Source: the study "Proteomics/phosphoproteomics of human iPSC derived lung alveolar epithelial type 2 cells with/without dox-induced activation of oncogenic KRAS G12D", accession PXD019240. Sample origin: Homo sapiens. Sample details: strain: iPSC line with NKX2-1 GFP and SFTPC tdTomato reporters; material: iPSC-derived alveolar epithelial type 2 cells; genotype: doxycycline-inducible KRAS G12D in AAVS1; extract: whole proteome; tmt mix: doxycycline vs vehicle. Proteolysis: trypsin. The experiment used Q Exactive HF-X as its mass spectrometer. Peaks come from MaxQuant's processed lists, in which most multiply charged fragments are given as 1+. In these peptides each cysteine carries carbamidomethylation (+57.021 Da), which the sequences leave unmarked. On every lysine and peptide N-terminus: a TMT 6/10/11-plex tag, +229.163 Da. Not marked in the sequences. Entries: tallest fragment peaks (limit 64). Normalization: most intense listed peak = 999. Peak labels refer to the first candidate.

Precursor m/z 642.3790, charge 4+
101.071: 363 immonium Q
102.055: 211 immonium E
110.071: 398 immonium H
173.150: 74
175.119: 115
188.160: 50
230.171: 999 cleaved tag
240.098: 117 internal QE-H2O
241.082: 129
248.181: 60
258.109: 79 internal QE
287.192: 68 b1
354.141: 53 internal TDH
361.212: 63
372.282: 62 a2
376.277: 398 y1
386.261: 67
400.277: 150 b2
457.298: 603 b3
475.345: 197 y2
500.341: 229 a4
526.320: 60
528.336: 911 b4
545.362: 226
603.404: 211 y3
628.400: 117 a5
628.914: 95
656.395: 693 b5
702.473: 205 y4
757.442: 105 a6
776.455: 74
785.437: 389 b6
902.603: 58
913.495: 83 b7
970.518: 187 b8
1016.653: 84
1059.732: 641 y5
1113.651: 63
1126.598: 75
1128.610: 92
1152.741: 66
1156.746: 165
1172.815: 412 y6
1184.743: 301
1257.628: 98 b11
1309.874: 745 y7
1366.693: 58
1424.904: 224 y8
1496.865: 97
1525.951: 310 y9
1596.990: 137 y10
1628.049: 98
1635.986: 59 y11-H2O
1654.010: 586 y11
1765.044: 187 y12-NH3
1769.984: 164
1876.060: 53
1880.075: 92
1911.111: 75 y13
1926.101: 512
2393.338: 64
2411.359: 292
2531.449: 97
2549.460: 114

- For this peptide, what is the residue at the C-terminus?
  K (lysine).

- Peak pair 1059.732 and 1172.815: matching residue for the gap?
  That is a gap of 113.083, so it matches leucine or isoleucine (L/I) (residue mass 113.084).

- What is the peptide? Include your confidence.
  GLGAQEQGATDHIKVQVK (confidence 99%)

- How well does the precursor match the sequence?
  The calculated m/z equals 642.3785; accordingly, the error equals +0.8 ppm.

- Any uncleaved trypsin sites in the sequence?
  The number of missed sites is 1: after K14.